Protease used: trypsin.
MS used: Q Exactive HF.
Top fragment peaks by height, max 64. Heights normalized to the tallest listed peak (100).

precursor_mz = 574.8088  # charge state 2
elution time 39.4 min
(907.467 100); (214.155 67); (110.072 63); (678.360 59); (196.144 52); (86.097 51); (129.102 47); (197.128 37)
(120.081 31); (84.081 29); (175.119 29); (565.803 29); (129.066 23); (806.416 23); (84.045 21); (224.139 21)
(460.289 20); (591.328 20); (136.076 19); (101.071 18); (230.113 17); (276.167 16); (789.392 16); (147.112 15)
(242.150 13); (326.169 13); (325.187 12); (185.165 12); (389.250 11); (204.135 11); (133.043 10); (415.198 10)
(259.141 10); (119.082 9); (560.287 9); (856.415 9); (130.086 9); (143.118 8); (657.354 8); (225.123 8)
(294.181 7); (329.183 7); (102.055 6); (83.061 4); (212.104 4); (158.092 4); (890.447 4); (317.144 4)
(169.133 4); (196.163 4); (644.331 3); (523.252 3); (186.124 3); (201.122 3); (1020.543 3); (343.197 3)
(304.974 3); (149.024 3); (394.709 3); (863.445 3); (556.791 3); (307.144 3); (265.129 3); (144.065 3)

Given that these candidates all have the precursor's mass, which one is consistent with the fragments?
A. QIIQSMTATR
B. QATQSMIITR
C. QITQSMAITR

QITQSMAITR, option C. Count the b and y ions that match: 5 for A, 4 for B and 11 for C.

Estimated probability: 99%
Peak identities: 84.045 immonium Q-NH3, 86.097 immonium L/I, 101.071 a1, 158.092 y1-NH3, 175.119 y1, 212.104 int TQ-H2O, 214.155 a2, 224.139 b2-H2O, 225.123 b2-NH3, 230.113 int TQ, 242.150 b2, 259.141 y2-NH3, 276.167 y2, 317.144 int TQS, 325.187 b3-H2O, 326.169 b3-NH3, 343.197 b3, 389.250 y3, 394.709 y7-H2O++, 460.289 y4, 565.803 prec-H2O++, 591.328 y5, 678.360 y6, 789.392 y7-NH3, 806.416 y7, 856.415 b8-NH3, 890.447 y8-NH3, 907.467 y8, 1020.543 y9